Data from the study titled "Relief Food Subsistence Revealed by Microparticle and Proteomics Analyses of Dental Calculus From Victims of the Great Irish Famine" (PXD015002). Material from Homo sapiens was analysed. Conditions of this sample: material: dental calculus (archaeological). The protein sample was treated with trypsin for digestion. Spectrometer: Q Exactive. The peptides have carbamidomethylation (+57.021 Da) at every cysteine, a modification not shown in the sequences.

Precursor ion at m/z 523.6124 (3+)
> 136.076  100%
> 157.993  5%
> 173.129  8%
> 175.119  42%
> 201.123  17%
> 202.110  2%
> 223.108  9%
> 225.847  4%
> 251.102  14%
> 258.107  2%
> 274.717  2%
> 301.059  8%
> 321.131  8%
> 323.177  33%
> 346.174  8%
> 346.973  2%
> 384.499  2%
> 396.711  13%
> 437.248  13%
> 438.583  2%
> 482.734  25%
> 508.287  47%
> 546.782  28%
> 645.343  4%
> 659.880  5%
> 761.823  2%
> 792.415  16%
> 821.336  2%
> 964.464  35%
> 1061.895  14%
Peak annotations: 136.076 imm(Y); 508.287 y4+; 175.119 y1+; 964.464 y8+; 323.177 y5++; 546.782 y9++; 482.734 y8++; 201.123 int. SL; 792.415 y6+; 251.102 b2+; 437.248 y3+; 396.711 y6++; 223.108 a2+; 346.174 b3-H2O+; 173.129 int. SL-CO; 645.343 y5+
Best hit: YSLIKGN(+0.98)FHAVYR
Confidence in the match: 98%
PTMs: deamidation on N7 | Theoretical neutral mass: 1567.8147 Da | Error: +0.4 ppm | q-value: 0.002 | Protein: Protein S100-A8 (S100A8, P05109) | Neutral mass: 1567.815 Da | Order taken from the database: Y1-S2, G6-N7, V11-Y12